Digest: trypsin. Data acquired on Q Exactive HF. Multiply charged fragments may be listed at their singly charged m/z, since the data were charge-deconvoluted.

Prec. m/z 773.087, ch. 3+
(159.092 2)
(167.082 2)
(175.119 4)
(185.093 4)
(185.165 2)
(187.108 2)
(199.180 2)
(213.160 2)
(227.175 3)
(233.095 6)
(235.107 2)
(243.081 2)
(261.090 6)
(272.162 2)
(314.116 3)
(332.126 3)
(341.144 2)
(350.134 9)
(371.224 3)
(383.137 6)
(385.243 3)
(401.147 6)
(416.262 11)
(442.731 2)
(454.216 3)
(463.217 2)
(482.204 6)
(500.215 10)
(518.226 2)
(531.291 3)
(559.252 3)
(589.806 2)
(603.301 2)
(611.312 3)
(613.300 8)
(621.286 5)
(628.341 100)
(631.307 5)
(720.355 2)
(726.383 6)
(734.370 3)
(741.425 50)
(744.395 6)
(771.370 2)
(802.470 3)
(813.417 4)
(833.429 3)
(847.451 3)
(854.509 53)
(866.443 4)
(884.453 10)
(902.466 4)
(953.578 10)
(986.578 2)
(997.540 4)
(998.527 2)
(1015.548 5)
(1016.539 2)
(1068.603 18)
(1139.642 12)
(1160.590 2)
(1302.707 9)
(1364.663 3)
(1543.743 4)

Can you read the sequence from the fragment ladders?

The precursor at m/z 773.087 with charge 3+ has a neutral mass of 2316.239 Da.

y ions, from the C-terminus, starting at water plus a proton (19.018):
y1 175.119: +156.101 = R
y3 416.262: +241.143 = a mass that would fit L/I + Q
y4 531.291: +115.029 = D
y5 628.341: +97.050 = P
y6 741.425: +113.084 = L/I
y7 854.509: +113.084 = L/I
y8 953.578: +99.069 = V
y9 1068.603: +115.025 = D
y10 1139.642: +71.039 = A
y11 1302.707: +163.065 = Y
Remainder from the last y ion to MH+: 1014.54 = residues not identified by this step

The b-ion series, read from the N-terminus, with a start of 1.007 (one proton):
b2 261.090: +260.083 = a mass that would fit E + M
b3 332.126: +71.036 = A
b5 518.226: +186.100 = a mass that would fit S + V
b6 631.307: +113.081 = L/I
b7 744.395: +113.088 = L/I
b9 902.466: +158.071 = a mass that would fit A + S, or G + T
b10 1015.548: +113.082 = L/I

From these steps alone: (260.083 Da)A(186.100 Da)LL(158.071 Da)LYADVLLPD(241.143 Da)R. L is written for L/I.

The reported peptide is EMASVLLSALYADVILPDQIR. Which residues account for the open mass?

- EM: calculated 260.083, observed 260.083
- SV: calculated 186.100, observed 186.100
- SA: calculated 158.069, observed 158.071
- QI: calculated 241.143, observed 241.143
Calculated mass 2316.240 Da; observed 2316.239 Da.

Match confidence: 99%
Interpreted peaks:
* 175.119 = y1
* 185.165 = int VL-CO
* 187.108 = int SV
* 199.180 = int LL-CO
* 213.160 = int VL
* 227.175 = int LL
* 233.095 = a2
* 235.107 = int YA
* 243.081 = b2-H2O
* 261.090 = b2
* 272.162 = int LSA
* 314.116 = b3-H2O
* 332.126 = b3
* 341.144 = int PDQ
* 350.134 = int YAD
* 385.243 = int LLSA
* 401.147 = b4-H2O
* 416.262 = y3
* 463.217 = int LYAD
* 500.215 = b5-H2O
* 518.226 = b5
* 531.291 = y4
* 611.312 = y5-NH3
* 613.300 = b6-H2O
* 628.341 = y5
* 631.307 = b6
* 726.383 = b7-H2O
* 741.425 = y6
* 744.395 = b7
* 813.417 = b8-H2O
* 854.509 = y7
* 884.453 = b9-H2O
* 902.466 = b9
* 953.578 = y8
* 997.540 = b10-H2O
* 1015.548 = b10
* 1068.603 = y9
* 1139.642 = y10
* 1160.590 = b11-H2O
* 1302.707 = y11